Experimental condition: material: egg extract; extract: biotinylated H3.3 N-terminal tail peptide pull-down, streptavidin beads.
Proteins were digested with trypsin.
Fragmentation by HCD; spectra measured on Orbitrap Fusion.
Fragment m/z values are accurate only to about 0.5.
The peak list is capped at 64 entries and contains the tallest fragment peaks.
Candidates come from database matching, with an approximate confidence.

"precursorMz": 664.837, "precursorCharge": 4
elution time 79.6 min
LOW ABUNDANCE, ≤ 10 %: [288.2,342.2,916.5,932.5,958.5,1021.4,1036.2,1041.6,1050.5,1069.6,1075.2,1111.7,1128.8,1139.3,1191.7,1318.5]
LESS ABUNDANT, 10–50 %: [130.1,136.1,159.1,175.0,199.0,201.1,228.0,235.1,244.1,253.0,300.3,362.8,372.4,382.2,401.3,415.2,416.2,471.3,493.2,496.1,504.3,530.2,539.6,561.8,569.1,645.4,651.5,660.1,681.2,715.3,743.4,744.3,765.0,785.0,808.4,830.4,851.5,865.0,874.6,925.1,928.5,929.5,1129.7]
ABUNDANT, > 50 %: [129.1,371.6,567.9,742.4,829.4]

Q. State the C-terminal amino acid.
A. R (arginine).

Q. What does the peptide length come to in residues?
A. It contains 22 residues.

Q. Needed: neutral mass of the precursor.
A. With 1.00728 as the proton mass, (m/z − 1.00728) × 4 = 2655.319 Da.

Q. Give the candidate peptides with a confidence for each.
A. {"HDEWIKFDDDKVSIVSPEDILR": "confident, 99%"}

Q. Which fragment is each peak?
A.
* 159.1 = imm(W)
* 175.0 = y_1
* 201.1 = y_3++
* 253.0 = b_2
* 288.2 = y_2
* 371.6 = y_6++
* 382.2 = b_3
* 401.3 = y_3
* 415.2 = y_7++
* 567.9 = y_15+++
* 645.4 = y_5
* 651.5 = b_10++
* 681.2 = b_5
* 715.3 = b_11++
* 742.4 = y_6
* 743.4 = y_6 13C
* 765.0 = b_12++
* 808.4 = b_13++
* 829.4 = y_7
* 830.4 = y_7 13C
* 865.0 = b_14++
* 928.5 = y_8
* 1036.2 = y_18-H2O++
* 1041.6 = y_9
* 1111.7 = y_10-NH3

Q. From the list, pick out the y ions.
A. y1, y2, y3, y5, y6, y7, y8, y9 and y15.

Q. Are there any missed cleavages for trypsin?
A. The sequence shows 2: after K6 and K11.